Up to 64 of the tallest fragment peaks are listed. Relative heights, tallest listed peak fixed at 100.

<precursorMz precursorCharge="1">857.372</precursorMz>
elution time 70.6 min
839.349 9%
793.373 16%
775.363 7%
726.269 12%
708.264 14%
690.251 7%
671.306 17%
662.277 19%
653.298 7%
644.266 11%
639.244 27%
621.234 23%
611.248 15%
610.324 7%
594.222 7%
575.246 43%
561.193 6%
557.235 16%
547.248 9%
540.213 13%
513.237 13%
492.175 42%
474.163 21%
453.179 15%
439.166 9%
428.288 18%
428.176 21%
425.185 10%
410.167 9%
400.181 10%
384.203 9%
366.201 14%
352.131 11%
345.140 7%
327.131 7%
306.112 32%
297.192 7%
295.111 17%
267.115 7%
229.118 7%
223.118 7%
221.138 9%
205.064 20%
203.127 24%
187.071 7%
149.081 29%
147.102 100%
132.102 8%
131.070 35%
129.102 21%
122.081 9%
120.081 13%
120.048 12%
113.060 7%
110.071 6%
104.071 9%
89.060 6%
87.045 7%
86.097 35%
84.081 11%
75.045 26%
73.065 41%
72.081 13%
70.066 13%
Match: GETGM[+15.9949]FSL
Confidence in the match: 0.99
Other candidates: none
Formula: C36H56N8O14S
Calculated monoisotopic mass: 856.3637 Da
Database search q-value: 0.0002
Protein's organism: Homo sapiens
Neutral mass: 856.365 Da
Residues whose order the peaks leave open: G1-E2, T3-G4
Peak labels: 86.097 -> immonium L/I; 120.081 -> immonium F; 132.102 -> y1; 187.071 -> b2; 306.112 -> TGM[+15.9949] internal; 327.131 -> b4-H2O; 345.140 -> b4; 352.131 -> GM[+15.9949]F internal; 366.201 -> y3; 428.176 -> b5-CH4SO; 439.166 -> GM[+15.9949]FS internal; 453.179 -> TGM[+15.9949]F internal; 474.163 -> b5-H2O; 492.175 -> b5; 513.237 -> y4; 575.246 -> b6-CH4SO; 611.248 -> a6; 621.234 -> b6-H2O; 639.244 -> b6; 653.298 -> y6-H2O; 662.277 -> b7-CH4SO; 671.306 -> y6; 708.264 -> b7-H2O; 726.269 -> b7; 793.373 -> parent-CH4SO

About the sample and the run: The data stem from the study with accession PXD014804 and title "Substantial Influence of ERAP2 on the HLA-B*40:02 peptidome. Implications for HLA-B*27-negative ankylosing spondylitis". Organism of origin: Homo sapiens. The sample: strain: HMy2.C1R transfected with HLA-B*40:02; material: B lymphoblastoid cells; extract: HLA class I-bound peptides (W6/32 immunoaffinity, acid elution). No protease digestion was performed before the peptides were measured. Note that the data were acquired on Q Exactive with HCD fragmentation.